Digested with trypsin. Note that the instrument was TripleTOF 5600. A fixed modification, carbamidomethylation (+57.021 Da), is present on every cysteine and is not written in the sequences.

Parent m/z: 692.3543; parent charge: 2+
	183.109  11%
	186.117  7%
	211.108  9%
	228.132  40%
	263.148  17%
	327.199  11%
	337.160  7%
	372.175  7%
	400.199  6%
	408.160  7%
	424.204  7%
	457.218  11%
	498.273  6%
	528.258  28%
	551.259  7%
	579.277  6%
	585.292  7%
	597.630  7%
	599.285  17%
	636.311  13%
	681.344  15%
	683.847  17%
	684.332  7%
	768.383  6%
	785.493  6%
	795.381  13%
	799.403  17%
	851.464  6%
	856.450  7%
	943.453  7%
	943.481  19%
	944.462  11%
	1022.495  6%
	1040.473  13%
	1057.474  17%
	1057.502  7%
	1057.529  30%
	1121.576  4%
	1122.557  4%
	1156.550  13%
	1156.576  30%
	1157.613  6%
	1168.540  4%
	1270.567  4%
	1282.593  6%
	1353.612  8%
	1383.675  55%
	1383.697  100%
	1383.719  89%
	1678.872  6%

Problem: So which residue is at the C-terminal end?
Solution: F, that is, phenylalanine.

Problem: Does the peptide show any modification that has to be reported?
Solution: No modification to report.

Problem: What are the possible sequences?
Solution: LNVNGSSLAAGHPF, 99%

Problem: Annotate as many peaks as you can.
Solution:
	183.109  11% n/a
	186.117  7% n/a
	211.108  9% b2-17
	228.132  40% b2
	263.148  17% y2
	327.199  11% b3
	337.160  7% internal AAGH
	372.175  7% n/a
	400.199  6% y3
	408.160  7% n/a
	424.204  7% b4-17
	457.218  11% y4
	498.273  6% b5
	528.258  28% y5
	551.259  7% n/a
	579.277  6% n/a
	585.292  7% b6
	597.630  7% n/a
	599.285  17% y6
	636.311  13% n/a
	681.344  15% n/a
	683.847  17% parent-17^2+
	684.332  7% n/a
	768.383  6% b8-17
	785.493  6% n/a
	795.381  13% n/a
	799.403  17% y8
	851.464  6% n/a
	856.450  7% b9
	943.453  7% y10
	943.481  19% n/a
	944.462  11% n/a
	1022.495  6% n/a
	1040.473  13% y11-17
	1057.474  17% n/a
	1057.502  7% y11
	1057.529  30% n/a
	1121.576  4% b12
	1122.557  4% n/a
	1156.550  13% n/a
	1156.576  30% y12
	1157.613  6% n/a
	1168.540  4% n/a
	1270.567  4% n/a
	1282.593  6% n/a
	1353.612  8% n/a
	1383.675  55% n/a
	1383.697  100% parent
	1383.719  89% n/a
	1678.872  6% n/a

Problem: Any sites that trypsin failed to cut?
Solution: The peptide contains none.

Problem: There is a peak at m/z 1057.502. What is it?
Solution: m/z 1057.502 = y11; the last 11 residues (NGSSLAAGHPF), charge 1+.

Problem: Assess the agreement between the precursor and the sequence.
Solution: We calculate m/z 692.3544, so the error is -0.2 ppm.

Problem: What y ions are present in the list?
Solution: y2, y3, y4, y5, y6, y8, y10, y11 and y12.